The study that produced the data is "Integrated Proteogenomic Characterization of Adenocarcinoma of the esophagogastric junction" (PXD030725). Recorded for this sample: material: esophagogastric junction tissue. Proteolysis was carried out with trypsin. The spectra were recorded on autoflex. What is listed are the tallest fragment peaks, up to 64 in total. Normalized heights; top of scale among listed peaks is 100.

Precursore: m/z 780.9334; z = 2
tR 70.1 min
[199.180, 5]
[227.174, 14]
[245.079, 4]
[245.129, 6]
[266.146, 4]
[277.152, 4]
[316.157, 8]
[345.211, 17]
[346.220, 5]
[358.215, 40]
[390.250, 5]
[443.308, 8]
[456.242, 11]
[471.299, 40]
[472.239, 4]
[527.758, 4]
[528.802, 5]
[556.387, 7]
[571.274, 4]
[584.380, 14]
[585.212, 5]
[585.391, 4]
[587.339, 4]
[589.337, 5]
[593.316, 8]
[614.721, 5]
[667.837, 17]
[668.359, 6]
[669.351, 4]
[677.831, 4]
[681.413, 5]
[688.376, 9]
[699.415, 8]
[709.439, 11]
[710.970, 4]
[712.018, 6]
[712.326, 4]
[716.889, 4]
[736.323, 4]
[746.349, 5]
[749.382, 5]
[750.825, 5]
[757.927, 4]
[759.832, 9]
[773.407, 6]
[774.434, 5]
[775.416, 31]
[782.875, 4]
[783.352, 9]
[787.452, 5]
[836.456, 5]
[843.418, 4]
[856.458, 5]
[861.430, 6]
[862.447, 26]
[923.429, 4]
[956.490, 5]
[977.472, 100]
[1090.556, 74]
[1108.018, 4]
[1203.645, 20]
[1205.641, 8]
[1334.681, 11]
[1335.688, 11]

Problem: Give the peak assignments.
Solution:
| m/z | ion |
|---|---|
| 345.211 | y(3) +PTK |
| 587.339 | y(5) +LE |
| 775.416 | y(7) +ST |
| 862.447 | y(8) +S |
| 977.472 | y(9) +D |
| 1090.556 | y(10) +I |
| 1203.645 | y(11) +L |
| 1334.681 | y(12) +M |
| 667.837 | y(12)++ |
| 227.174 | b(2) +LL |
| 358.215 | b(3) +M |
| 471.299 | b(4) +L |
| 584.380 | b(5) +I |
| 699.415 | b(6) +D |
| 456.242 | y(4)-H2O |
| 593.316 | y(11)-H2O++ |
| 199.180 | a(2) |
| 556.387 | a(5) |
| 245.129 | internal LM |
| 1335.688 | y(12) M+1 |

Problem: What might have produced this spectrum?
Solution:
- LLMLIDSSTLEPTK | confident, 99%

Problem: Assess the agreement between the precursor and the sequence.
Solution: The error is +2.7 ppm, given a calculated m/z of 780.9313.

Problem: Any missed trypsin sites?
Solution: Missed sites: 0.

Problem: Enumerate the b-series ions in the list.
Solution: b2, b3, b4, b5 and b6.

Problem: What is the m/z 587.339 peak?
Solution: The ion y(5) gives the peak at m/z 587.339; it corresponds to the last 5 residues (LEPTK), charge 1+.